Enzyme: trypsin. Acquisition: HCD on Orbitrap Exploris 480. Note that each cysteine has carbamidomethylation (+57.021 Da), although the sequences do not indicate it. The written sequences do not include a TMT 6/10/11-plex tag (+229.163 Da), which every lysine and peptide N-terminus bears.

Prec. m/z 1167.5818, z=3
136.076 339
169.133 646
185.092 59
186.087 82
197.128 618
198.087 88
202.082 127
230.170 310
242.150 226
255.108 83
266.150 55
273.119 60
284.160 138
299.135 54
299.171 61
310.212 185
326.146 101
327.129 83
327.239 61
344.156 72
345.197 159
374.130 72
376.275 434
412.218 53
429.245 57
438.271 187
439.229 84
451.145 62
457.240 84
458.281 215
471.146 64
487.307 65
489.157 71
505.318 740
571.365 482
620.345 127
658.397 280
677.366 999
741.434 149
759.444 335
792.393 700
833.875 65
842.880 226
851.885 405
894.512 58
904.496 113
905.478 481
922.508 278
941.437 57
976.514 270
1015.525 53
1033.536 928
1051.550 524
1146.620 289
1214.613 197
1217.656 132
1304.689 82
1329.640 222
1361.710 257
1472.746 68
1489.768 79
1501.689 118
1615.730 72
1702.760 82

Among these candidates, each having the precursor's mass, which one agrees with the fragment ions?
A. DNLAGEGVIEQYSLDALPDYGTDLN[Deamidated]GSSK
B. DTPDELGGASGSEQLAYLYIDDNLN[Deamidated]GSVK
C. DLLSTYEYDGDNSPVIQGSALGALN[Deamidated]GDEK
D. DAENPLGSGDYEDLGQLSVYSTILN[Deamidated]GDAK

C, peptide DLLSTYEYDGDNSPVIQGSALGALN[Deamidated]GDEK.

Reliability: 0.99
Peak assignments:
  136.076 imm Y
  169.133 PV-CO internal
  185.092 SP internal
  186.087 QG internal
  197.128 PV internal
  202.082 NS internal
  230.170 cleaved tag
  242.150 IQ internal
  255.108 QGS-H2O internal
  266.150 SPV-H2O internal
  273.119 QGS internal
  284.160 SPV internal
  299.135 NSP internal
  299.171 IQG internal
  310.212 PVI internal
  344.156 QGSA internal
  345.197 b1+
  374.130 GDNS internal
  376.275 y1+
  438.271 PVIQ internal
  451.145 YDGD internal
  458.281 b2+
  487.307 y2-H2O+
  505.318 y2+
  571.365 b3+
  620.345 y3+
  658.397 b4+
  677.366 y4+
  741.434 b5-H2O+
  759.444 b5+
  792.393 y5+
  894.512 a6+
  904.496 b6-H2O+
  905.478 y6+
  922.508 b6+
  976.514 y7+
  1015.525 y8-H2O+
  1033.536 y8+
  1051.550 b7+
  1146.620 y9+
  1214.613 b8+
  1217.656 y10+
  1304.689 y11+
  1329.640 b9+
  1361.710 y12+
  1472.746 y13-NH3+
  1489.768 y13+
  1501.689 b11+
  1615.730 b12+
  1702.760 b13+